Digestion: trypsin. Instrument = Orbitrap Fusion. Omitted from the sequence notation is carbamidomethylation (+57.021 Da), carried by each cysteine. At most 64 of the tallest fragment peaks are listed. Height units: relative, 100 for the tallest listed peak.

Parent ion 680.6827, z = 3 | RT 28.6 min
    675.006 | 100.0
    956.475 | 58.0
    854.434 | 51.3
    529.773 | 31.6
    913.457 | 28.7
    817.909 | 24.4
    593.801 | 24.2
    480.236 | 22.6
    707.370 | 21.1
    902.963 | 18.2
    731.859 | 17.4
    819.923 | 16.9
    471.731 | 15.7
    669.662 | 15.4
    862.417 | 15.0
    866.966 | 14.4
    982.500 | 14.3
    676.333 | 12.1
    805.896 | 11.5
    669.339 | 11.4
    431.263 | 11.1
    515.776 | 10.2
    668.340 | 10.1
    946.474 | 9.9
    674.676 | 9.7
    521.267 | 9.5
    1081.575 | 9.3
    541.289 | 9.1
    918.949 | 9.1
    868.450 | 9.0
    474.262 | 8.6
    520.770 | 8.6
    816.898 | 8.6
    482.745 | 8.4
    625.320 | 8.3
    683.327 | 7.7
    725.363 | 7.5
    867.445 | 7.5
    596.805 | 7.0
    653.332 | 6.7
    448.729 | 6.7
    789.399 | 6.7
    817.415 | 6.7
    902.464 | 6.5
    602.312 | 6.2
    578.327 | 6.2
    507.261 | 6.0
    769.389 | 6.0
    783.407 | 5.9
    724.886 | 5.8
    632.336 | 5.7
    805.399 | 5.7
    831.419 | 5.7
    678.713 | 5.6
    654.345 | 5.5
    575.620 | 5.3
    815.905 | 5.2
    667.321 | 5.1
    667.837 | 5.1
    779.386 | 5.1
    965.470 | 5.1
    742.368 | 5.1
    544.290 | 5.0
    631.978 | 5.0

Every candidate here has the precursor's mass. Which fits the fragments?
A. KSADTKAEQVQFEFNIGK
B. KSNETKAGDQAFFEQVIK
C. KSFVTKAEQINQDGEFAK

A, which is KSADTKAEQVQFEFNIGK. Totals of matched b and y ions: 18 for A, 1 for B and 1 for C.

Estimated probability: 0.99
Peak identities: 675.006 parent-17^3, 956.475 y17^2, 854.434 y7, 529.773 b10^2, 593.801 b11^2, 480.236 b9^2, 707.370 y6, 731.859 b13^2, 819.923 y14^2, 471.731 b9-17^2, 862.417 b15^2, 982.500 y8, 431.263 y4, 674.676 parent-18^3, 521.267 b10-17^2, 1081.575 y9, 541.289 y9^2, 918.949 b16^2, 868.450 y15-18^2, 520.770 b10-18^2, 482.745 y8-18^2, 596.805 y10-17^2, 578.327 y5, 769.389 y13^2, 805.399 b14^2, 831.419 b8, 965.470 y8-17